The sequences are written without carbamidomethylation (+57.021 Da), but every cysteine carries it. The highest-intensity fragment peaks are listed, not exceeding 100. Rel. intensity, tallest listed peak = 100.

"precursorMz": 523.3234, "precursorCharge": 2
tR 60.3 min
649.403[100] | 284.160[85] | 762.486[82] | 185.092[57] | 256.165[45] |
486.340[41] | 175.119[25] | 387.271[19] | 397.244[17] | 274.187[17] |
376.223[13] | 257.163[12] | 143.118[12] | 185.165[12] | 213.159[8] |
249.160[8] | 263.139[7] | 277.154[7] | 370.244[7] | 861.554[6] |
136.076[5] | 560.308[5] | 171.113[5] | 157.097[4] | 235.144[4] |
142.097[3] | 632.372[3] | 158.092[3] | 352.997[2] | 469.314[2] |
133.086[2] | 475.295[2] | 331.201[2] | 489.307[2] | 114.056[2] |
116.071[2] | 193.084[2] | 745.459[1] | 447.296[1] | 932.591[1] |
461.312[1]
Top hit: [Acetyl]-AAVLYVIVR [very strong, 99%]
Modifications: acetylation on the N-terminus | Formula: C50H84N12O12 | Explained intensity: 98% | Cleavages seen: 8 of 8 | Protein match: Monoacylglycerol lipase ABHD2 (ABHD2, P08910) | Position in protein: 23-31 | Taxon: Homo sapiens | Precursor neutral mass: 1044.632 Da | Order not fixed by the main ion series: none
Fragment matches: y1 = 175.119; y2 = 274.187; y3 = 387.271; y4 = 486.340; y5 = 649.403; y6 = 762.486; y7 = 861.554; y8 = 932.591; b1 = 114.056; b2 = 185.092; b3 = 284.160; b4 = 397.244; b5 = 560.308; y1-NH3 = 158.092; y2-NH3 = 257.163; y3-NH3 = 370.244; y4-NH3 = 469.314; y5-NH3 = 632.372; y6-NH3 = 745.459; a2 = 157.097; a3 = 256.165; internal AV-CO = 143.118; internal AV = 171.113; internal VL-CO = 185.165; internal VL = 213.159; internal YV-CO = 235.144; internal LY-CO = 249.160; internal YV = 263.139; internal LY = 277.154; internal VLY = 376.223; internal VLYV = 475.295; internal LYVI = 489.307; Imm-Y = 136.076

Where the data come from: The specimen is from Homo sapiens. Fragmentation was carried out by HCD.